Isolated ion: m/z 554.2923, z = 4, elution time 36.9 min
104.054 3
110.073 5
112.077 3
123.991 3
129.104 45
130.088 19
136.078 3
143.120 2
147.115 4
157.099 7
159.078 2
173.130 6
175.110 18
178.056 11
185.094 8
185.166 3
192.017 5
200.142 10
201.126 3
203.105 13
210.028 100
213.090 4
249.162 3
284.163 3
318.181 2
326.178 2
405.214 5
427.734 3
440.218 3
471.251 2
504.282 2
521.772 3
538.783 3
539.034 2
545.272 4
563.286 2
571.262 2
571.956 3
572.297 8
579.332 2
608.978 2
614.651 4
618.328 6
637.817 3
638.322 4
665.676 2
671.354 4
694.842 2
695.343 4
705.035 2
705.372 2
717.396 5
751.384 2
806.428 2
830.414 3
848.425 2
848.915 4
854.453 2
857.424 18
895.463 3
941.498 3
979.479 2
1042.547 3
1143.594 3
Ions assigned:
| m/z | ion |
|---|---|
| 147.12 | y1 +K |
| 318.18 | y3 +GN |
| 405.21 | y4 +S |
| 504.28 | y5 +V |
| 618.33 | y6 +N |
| 717.40 | y7 +V |
| 854.45 | y8 +H |
| 427.73 | y8(2+) |
| 941.50 | y9 +S |
| 471.25 | y9(2+) |
| 1042.55 | y10 +T |
| 521.77 | y10(2+) |
| 1143.59 | y11 +T |
| 572.30 | y11(2+) |
| 637.82 | y12(2+) +M |
| 694.84 | y13(2+) +N |
| 751.38 | y14(2+) +L |
| 857.42 | y16(2+) +PD |
| 571.96 | y16(3+) |
| 614.65 | y17(3+) +K |
| 638.32 | y18(3+) +A |
| 671.35 | y19(3+) +V |
| 705.04 | y20(3+) +T |
| 203.11 | b2 +TT |
| 129.10 | y1-18 |
| 130.09 | y1-17 |
| 563.29 | y11-18(2+) |
| 848.43 | y16-18(2+) |
| 848.92 | y16-17(2+) |
| 185.09 | b2-18 |
| 284.16 | b3-18 |
| 175.11 | a2 |
| 173.13 | int. TV-28 |
| 200.14 | int. AK |
| 201.13 | int. TV |
| 213.09 | int. PD |
| 440.22 | int. PDLN |
| 571.26 | int. PDLNM |
| 104.05 | imm(M) |
| 110.07 | imm(H) |
| 705.37 | y20(3+) 13C |
What it could be:
* TTVAKPDLNMTTSHVNVSGNK [confident]
Mods: none
Elemental formula: C92H156N28O33S
Monoisotopic mass: 2213.1110 Da
Intensity explained: 59%
Cleavages seen: 18 of 20
Protein: DUF4811 domain-containing protein (KII88_06710, A0AB35FZT2)
Taxon: Leuconostoc gelidum

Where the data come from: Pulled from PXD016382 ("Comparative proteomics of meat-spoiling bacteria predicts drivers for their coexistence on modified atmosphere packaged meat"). Peptides were produced with trypsin as the protease. Fragmentation: HCD; instrument: Q Exactive HF-X.